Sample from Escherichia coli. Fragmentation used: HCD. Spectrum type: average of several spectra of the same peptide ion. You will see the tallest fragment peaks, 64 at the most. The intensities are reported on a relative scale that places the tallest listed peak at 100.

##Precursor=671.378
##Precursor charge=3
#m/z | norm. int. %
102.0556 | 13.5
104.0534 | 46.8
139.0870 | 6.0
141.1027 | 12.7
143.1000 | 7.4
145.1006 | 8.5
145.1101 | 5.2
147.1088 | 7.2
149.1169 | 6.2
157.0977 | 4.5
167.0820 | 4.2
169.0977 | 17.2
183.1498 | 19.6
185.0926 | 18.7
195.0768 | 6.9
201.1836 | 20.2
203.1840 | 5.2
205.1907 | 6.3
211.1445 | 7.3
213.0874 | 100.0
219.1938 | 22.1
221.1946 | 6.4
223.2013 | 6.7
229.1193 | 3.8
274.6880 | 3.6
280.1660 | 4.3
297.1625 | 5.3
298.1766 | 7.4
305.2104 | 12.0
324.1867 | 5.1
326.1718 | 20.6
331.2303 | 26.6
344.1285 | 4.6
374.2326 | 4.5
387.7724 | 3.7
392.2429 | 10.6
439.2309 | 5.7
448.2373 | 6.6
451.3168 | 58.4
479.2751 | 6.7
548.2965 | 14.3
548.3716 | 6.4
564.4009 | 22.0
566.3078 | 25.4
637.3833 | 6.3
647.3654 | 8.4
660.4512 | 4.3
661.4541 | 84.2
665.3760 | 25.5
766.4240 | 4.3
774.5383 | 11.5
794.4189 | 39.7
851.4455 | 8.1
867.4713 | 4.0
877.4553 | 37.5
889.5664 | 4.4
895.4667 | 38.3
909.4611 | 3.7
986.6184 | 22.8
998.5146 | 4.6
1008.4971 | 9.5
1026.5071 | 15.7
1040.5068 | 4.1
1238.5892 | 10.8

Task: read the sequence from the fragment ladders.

The precursor's neutral mass is 2011.112 Da, given m/z 671.378 and charge 3+.

For the y series, read from the C-terminus and start from water plus a proton (19.018):
y1 451.3168: +432.2990 = K(+304.21)
y2 564.4009: +113.0841 = L/I
y3 661.4541: +97.0532 = P
y4 774.5383: +113.0842 = L/I
y5 889.5664: +115.0281 = D
y6 986.6184: +97.0520 = P
Last y ion to MH+: 1025.50 = an unresolved gap

b ladder, starting at 1.007 for a proton, read from the N-terminus:
b1 392.2429: +391.2356 = S with the terminal +304.21
b2 479.2751: +87.0322 = S
b3 566.3078: +87.0327 = S
b4 665.3760: +99.0682 = V
b5 794.4189: +129.0429 = E
b6 895.4667: +101.0478 = T
b7 1026.5071: +131.0404 = M
b9 1238.5892: +212.0821 = possibly D + P (order not shown)

The sequence assigned to this spectrum is (+304.21)-SSSVETMPDLPLK(+304.21), and its computed mass is 2011.112 Da. The masses do not tell L from I, so that choice is not read from the ladders.

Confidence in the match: 0.99
Matched peaks:
102.0556 → immonium E
104.0534 → immonium M
183.1498 → internal LP-28
185.0926 → internal PD-28
211.1445 → internal LP
213.0874 → internal PD
229.1193 → internal VE
305.2104 → whole tag
326.1718 → internal PDL
331.2303 → y3^2+
344.1285 → internal MPD
387.7724 → y4^2+
392.2429 → b1
451.3168 → y1
479.2751 → b2
548.2965 → b3-18
564.4009 → y2
566.3078 → b3
637.3833 → a4
647.3654 → b4-18
661.4541 → y3
665.3760 → b4
766.4240 → a5
774.5383 → y4
794.4189 → b5
867.4713 → a6
877.4553 → b6-18
889.5664 → y5
895.4667 → b6
986.6184 → y6
998.5146 → a7
1008.4971 → b7-18
1026.5071 → b7
1238.5892 → b9